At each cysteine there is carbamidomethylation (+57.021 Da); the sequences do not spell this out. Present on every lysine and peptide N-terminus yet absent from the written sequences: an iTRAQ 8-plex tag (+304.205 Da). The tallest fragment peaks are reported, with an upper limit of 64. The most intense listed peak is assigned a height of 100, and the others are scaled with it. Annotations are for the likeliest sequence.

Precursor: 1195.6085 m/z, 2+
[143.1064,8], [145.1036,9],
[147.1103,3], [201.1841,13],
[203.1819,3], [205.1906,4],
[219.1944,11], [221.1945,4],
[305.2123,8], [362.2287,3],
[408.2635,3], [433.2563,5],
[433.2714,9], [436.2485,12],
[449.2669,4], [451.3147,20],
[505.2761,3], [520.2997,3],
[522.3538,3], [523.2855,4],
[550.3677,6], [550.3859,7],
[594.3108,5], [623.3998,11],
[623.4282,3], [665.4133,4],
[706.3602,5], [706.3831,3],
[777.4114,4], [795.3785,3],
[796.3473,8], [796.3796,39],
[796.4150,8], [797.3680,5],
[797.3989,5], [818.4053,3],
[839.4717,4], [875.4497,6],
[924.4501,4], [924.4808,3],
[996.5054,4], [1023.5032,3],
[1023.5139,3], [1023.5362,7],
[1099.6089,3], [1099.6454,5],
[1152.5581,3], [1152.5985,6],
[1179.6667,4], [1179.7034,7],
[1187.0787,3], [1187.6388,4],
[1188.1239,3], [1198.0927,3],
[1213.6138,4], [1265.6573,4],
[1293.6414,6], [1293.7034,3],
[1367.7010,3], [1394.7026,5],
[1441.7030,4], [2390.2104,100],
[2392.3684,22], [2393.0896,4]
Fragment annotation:
305.2123,cleaved tag
433.2714,b1
451.3147,y1
520.2997,b2
550.3859,y2
665.4133,y3
706.3602,b4
777.4114,b5
924.4808,b6
996.5054,y6
1023.5362,b7
1152.5985,b8
1187.0787,precursor-NH3^2
1265.6573,b9
1367.7010,y9
1394.7026,b10
2390.2104,precursor
Call: QSGEAFVELESEDDVK (prob. 0.99)
Modified residues: only the fixed ones
Explained intensity: 40%
Observed mass: 2389.202 Da

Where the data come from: Taxonomy: Felis catus. Sample conditions: time: 7 days post-infection. The proteins had been digested by trypsin. Acquired on TripleTOF 5600.